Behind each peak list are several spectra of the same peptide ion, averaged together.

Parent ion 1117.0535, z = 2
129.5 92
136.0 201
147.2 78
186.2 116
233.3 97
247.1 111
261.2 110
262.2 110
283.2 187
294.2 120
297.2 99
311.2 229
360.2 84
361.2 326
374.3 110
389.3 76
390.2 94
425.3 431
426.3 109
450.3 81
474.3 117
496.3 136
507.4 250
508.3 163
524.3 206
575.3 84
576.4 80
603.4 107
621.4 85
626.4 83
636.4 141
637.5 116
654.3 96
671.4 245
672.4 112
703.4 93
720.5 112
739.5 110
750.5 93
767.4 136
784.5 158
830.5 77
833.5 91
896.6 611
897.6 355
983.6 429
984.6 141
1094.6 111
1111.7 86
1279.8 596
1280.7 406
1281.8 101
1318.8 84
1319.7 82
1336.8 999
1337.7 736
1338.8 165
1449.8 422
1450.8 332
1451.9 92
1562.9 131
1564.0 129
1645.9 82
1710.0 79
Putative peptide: YFNVM[Oxidation]ILGPAQSPYEGGVFK
Certainty: very high
Also possible: none
PTMs: oxidation on M5; Elemental formula: C105H153N23O29S; Matched intensity: 60%; Cleavages seen: 15 of 19; Stretches of unproven order: Y1-F2, P9-A10, P13-Y14, G17-V18
Peaks accounted for:
129.5 92 n/a
136.0 201 n/a
147.2 78 y1+
186.2 116 n/a
233.3 97 n/a
247.1 111 n/a
261.2 110 n/a
262.2 110 n/a
283.2 187 a2+
294.2 120 y2+
297.2 99 n/a
311.2 229 b2+
360.2 84 n/a
361.2 326 n/a
374.3 110 n/a
389.3 76 n/a
390.2 94 n/a
425.3 431 b3+
426.3 109 b3+ iso1
450.3 81 y4+
474.3 117 n/a
496.3 136 a4+
507.4 250 y5+
508.3 163 n/a
524.3 206 b4+
575.3 84 n/a
576.4 80 n/a
603.4 107 n/a
621.4 85 n/a
626.4 83 n/a
636.4 141 y6+
637.5 116 n/a
654.3 96 b5-NH3+
671.4 245 b5+
672.4 112 b5+ iso1
703.4 93 n/a
720.5 112 n/a
739.5 110 n/a
750.5 93 n/a
767.4 136 b6-NH3+
784.5 158 b6+
830.5 77 n/a
833.5 91 n/a
896.6 611 y8+
897.6 355 n/a
983.6 429 y9+
984.6 141 y9+ iso1
1094.6 111 y10-NH3+ or a10+
1111.7 86 y10+
1279.8 596 y12+
1280.7 406 y12+ iso1
1281.8 101 n/a
1318.8 84 y13-H2O+
1319.7 82 n/a
1336.8 999 y13+
1337.7 736 n/a
1338.8 165 n/a
1449.8 422 y14+
1450.8 332 y14+ iso1
1451.9 92 n/a
1562.9 131 y15+
1564.0 129 y15+ iso1
1645.9 82 n/a
1710.0 79 n/a

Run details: Sample organism: Zea mays. MS2 fragmentation method: HCD. MS2 resolution: low (0.5 m/z tolerance).